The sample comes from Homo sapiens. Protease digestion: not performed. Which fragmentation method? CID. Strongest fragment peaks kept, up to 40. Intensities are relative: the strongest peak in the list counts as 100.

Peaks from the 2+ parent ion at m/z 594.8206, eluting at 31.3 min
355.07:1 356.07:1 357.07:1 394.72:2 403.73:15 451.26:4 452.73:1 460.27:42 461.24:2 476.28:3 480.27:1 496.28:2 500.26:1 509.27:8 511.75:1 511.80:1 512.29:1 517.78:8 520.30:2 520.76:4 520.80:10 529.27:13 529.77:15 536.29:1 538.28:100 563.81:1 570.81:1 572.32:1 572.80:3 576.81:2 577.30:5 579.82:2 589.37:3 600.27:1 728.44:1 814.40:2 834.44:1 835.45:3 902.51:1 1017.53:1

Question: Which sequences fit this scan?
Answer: GPDSSRLTSRL
Probability correct: 99%

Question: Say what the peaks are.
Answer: 451.26 [y8-H2O++] | 460.27 [y8++] | 476.28 [y4] | 509.27 [y9-NH3++] | 517.78 [y9++] | 520.76 [b10-NH3++] | 529.27 [b10++] | 589.37 [y5] | 600.27 [b6] | 728.44 [y6-NH3] | 814.40 [b8] | 902.51 [y8-NH3] | 1017.53 [y9-NH3]

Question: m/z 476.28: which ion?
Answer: Peak m/z 476.28 -> y4: the last 4 residues (TSRL), charge 1+.